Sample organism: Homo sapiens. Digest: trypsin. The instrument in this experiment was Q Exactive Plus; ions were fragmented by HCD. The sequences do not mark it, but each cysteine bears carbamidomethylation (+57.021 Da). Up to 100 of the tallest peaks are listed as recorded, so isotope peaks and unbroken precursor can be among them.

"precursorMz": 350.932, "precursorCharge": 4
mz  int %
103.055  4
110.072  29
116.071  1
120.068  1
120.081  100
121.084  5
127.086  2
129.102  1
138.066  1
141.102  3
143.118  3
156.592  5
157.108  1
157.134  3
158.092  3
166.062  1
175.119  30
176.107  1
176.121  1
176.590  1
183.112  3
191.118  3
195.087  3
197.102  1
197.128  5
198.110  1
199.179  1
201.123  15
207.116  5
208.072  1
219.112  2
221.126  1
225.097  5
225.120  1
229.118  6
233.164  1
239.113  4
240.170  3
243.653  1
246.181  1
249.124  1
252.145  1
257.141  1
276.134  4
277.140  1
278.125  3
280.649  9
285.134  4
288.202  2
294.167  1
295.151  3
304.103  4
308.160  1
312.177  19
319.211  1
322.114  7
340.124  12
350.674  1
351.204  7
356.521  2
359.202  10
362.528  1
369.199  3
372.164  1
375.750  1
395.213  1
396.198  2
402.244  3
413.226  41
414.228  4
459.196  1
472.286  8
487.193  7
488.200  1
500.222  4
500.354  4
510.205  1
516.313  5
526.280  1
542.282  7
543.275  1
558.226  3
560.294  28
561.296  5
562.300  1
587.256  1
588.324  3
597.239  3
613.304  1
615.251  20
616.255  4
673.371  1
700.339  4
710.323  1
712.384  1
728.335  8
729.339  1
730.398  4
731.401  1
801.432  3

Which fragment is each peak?
y(1) +R = 175.119 | y(2) +H = 312.177 | y(2)++ = 156.592 | y(3) +T = 413.226 | y(3)++ = 207.116 | y(4) +F = 560.294 | y(4)++ = 280.649 | y(5) +L = 673.371 | y(6) +G = 730.398 | y(7) +A = 801.432 | y(9)+++ +HF = 362.528 | b(2) +LD = 229.118 | b(7) = 728.335 | y(1)-H2O = 157.108 | y(1)-NH3 = 158.092 | y(2)-H2O = 294.167 | y(2)-NH3 = 295.151 | y(3)-H2O = 395.213 | y(3)-NH3 = 396.198 | y(3)-H2O++ = 198.110 | y(4)-H2O = 542.282 | y(6)-H2O = 712.384 | b(7)-H2O = 710.323 | a(2) = 201.123 | a(7) = 700.339 | int(FA-CO) = 191.118 | int(SH-CO) = 197.102 | int(FA) = 219.112 | int(FT-CO) = 221.126 | int(SH) = 225.097 | int(TH) = 239.113 | int(FT) = 249.124 | int(HF-CO) = 257.141 | int(FAG) = 276.134 | int(HF) = 285.134 | int(DSH-H2O) = 322.114 | int(DSH) = 340.124 | int(SHF) = 372.164 | int(DSHF) = 487.193 | H immonium = 110.072 | F immonium = 120.081 | F immonium isotope = 121.084 | y(1) isotope = 176.121 | int(FAG) isotope = 277.140 | y(3) isotope = 414.228 | int(DSHF) isotope = 488.200 | y(4) isotope = 561.296 | y(4) 2nd isotope = 562.300 | b(7) isotope = 729.339 | y(6) isotope = 731.401

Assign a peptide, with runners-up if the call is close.
* LDSHFAGLFTHR [near certain]

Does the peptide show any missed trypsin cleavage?
Zero missed sites.

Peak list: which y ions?
y1, y2, y3, y4, y5, y6, y7 and y9.